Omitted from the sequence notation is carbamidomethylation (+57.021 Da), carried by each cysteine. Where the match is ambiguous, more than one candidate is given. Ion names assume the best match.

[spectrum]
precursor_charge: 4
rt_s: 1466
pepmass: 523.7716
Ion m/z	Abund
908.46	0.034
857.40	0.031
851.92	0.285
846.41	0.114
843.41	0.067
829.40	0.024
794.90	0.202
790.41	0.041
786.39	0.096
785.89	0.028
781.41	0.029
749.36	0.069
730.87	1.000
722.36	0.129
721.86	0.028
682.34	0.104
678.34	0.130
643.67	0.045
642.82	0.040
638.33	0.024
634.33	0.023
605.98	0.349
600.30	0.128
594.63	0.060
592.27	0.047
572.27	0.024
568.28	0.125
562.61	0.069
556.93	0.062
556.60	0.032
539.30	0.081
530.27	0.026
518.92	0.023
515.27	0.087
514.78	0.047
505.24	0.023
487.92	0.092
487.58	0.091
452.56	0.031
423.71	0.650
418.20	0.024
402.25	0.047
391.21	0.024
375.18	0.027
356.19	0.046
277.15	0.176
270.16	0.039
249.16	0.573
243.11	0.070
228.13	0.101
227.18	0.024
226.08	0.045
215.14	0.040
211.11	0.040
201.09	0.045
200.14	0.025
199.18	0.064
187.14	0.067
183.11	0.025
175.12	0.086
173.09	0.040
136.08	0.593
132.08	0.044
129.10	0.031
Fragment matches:
175.12 → y1 +R
402.25 → y3 +QV
539.30 → y4 +H
270.16 → y4++
781.41 → y6 +NQ
391.21 → y6++
682.34 → y11++
730.87 → y12++ +P
487.58 → y12+++
794.90 → y13++ +Q
530.27 → y13+++
851.92 → y14++ +N
568.28 → y14+++
908.46 → y15++ +L
605.98 → y15+++
643.67 → y16+++ +L
277.15 → b2 +YL
721.86 → y12-H2O++
722.36 → y12-NH3++
785.89 → y13-H2O++
786.39 → y13-NH3++
843.41 → y14-NH3++
249.16 → a2
173.09 → int(EA-CO)
199.18 → int(LL-CO)
200.14 → int(LN-CO)
201.09 → int(EA)
227.18 → int(LL)
228.13 → int(LN)
243.11 → int(NQ)
356.19 → int(LNQ)
136.08 → imm Y
487.92 → y12+++ iso1
Match: YLLNQPPREAENQHQVR (prob. 99%)
PTMs: none
Mass error: -1.8 ppm
Share of listed intensity explained: 69%
Cleavages seen: 10 of 16
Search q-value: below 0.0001
Protein match: Long-chain fatty acid transport protein 4 (SLC27A4, Q6P1M0)
Taxon: Homo sapiens
Observed mass: 2091.057 Da
Order not fixed by the main ion series: P7-E11, N12-Q13, Q15-V16

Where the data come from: This sample is of Homo sapiens origin. Conditions of this sample: strain: U2OS; material: cells; genotype: overexpression of TMEM55B-GFP; extract: GFP immunoprecipitation, gel bands. The digesting enzyme was trypsin. MS/MS on Orbitrap Fusion Lumos, fragmentation by HCD.